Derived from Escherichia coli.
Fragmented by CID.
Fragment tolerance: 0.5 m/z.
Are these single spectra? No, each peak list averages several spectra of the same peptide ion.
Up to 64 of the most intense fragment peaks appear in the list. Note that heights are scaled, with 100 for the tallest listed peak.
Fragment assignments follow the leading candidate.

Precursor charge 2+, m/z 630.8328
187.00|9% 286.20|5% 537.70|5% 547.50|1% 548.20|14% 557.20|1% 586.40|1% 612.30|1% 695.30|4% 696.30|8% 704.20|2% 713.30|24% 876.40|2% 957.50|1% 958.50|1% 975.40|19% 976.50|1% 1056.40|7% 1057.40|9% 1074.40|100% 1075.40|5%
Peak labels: y2 at 187.00; y3 at 286.20; y5 at 548.20; b5 at 557.20; b7-H2O at 695.30; b7-NH3 at 696.30; b7 at 713.30; b8 at 876.40; b9 at 975.40; b9 iso1 at 976.50; b10-H2O at 1056.40; b10-NH3 at 1057.40; b10 at 1074.40; b10 iso1 at 1075.40
Interpretation: VQNTNGVYVVPA
Posterior probability: 90%
Chemical formula: C56H89N15O18 | Calculated mass: 1259.6510 Da | Organism: Escherichia coli | Residues the ladder does not order: V1-N5, G6-V7, P11-A12